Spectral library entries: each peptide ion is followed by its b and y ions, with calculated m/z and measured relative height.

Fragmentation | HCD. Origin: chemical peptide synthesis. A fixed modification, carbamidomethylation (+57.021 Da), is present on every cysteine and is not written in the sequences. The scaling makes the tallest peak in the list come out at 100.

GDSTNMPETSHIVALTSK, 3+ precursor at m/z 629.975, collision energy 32
147.113/6.00 <y1>
173.056/10.00 <b2>
234.145/11.00 <y2>
260.088/4.00 <b3>
335.193/11.00 <y3>
434.766/4.00 <y8(2+)>
448.277/4.00 <y4>
475.178/1.00 <b5>
478.282/1.00 <y9(2+)>
519.314/10.00 <y5>
528.806/8.00 <y10(2+)>
593.327/6.00 <y11(2+)>
618.382/14.00 <y6>
641.854/100.00 <y12(2+)>
707.374/18.01 <y13(2+)>
731.466/8.00 <y7>
764.395/10.00 <y14(2+)>
814.919/2.00 <y15(2+)>
868.525/6.00 <y8>
955.557/5.00 <y9>
1056.605/8.00 <y10>
1185.647/3.00 <y11>
1282.700/11.00 <y12>

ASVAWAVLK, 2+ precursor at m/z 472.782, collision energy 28
147.113/5.00 <y1>
159.076/17.00 <b2>
258.145/8.00 <b3>
260.197/10.00 <y2>
308.694/2.00 <y5(2+)>
359.265/7.00 <y3>
393.747/6.00 <y7(2+)>
430.302/13.00 <y4>
515.261/1.00 <b5>
616.382/50.98 <y5>
687.419/100.00 <y6>
786.487/37.01 <y7>
873.519/12.00 <y8>

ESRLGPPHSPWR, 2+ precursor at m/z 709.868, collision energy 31
175.119/30.00 <y1>
373.183/13.00 <b3>
438.727/7.00 <y7(2+)>
458.251/12.00 <y3>
467.238/5.00 <y8(2+)>
481.246/4.00 <b9(2+)>
486.267/5.00 <b4>
543.289/4.00 <b5>
545.283/8.00 <y4>
601.831/4.00 <y10(2+)>
645.347/100.00 <y11(2+)>
682.342/6.00 <y5>
779.395/6.00 <y6>
874.453/11.00 <b8>
876.448/13.00 <y7>
933.469/20.00 <y8>
961.485/9.00 <b9>
1046.553/15.00 <y9>
1244.617/11.00 <b11>

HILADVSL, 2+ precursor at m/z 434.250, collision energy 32
110.071/25.00 <Imm-H>
132.102/75.00 <y1>
219.134/62.01 <y2>
251.150/66.02 <b2>
364.234/20.00 <b3>
368.703/2.00 <b7(2+)>
435.271/18.01 <b4>
550.298/100.00 <b5>
649.367/26.00 <b6>
736.399/6.00 <b7>

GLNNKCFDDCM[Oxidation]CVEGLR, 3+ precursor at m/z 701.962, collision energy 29
171.113/18.99 <b2>
175.119/30.00 <y1>
285.156/5.00 <b3>
288.203/4.00 <y2>
345.224/52.98 <y3>
367.187/5.00 <y6(2+)>
399.199/5.00 <b4>
440.704/10.00 <y7(2+)>
474.267/87.01 <y4>
520.720/18.99 <y8(2+)>
527.294/5.00 <b5>
532.727/6.00 <b9(2+)>
573.336/52.00 <y5>
578.233/4.00 <y9(2+)>
612.742/4.00 <b10(2+)>
687.324/14.00 <b6>
733.366/100.00 <y6>
834.393/12.00 <b7>
853.344/11.00 <y13(2+)>
880.402/27.00 <y7>
910.365/10.00 <y14(2+)>
949.420/14.00 <b8>
967.387/27.00 <y15(2+)>
1040.432/10.00 <y8>
1064.447/15.00 <b9>
1155.459/8.00 <y9>
1224.477/5.00 <b10>
1270.486/4.00 <y10>
1417.554/3.00 <y11>
1577.585/3.00 <y12>

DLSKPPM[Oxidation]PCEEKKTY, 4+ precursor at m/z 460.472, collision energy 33
182.081/64.01 <y1>
229.118/20.00 <b2>
283.129/18.01 <y2>
316.150/1.00 <b3>
319.679/1.00 <b6(2+)>
334.684/4.00 <y5(2+)>
352.167/2.00 <y8(3+)>
411.224/14.00 <y3>
433.530/6.00 <y10(3+)>
465.881/73.00 <y11(3+)>
479.221/3.00 <y7(2+)>
508.579/6.00 <y12(3+)>
527.747/34.01 <y8(2+)>
537.590/3.00 <y13(3+)>
601.265/5.00 <y9(2+)>
649.791/21.00 <y10(2+)>
668.361/4.00 <y5>
698.318/100.00 <y11(2+)>
797.404/3.00 <y6>
957.435/2.00 <y7>
1054.487/8.00 <y8>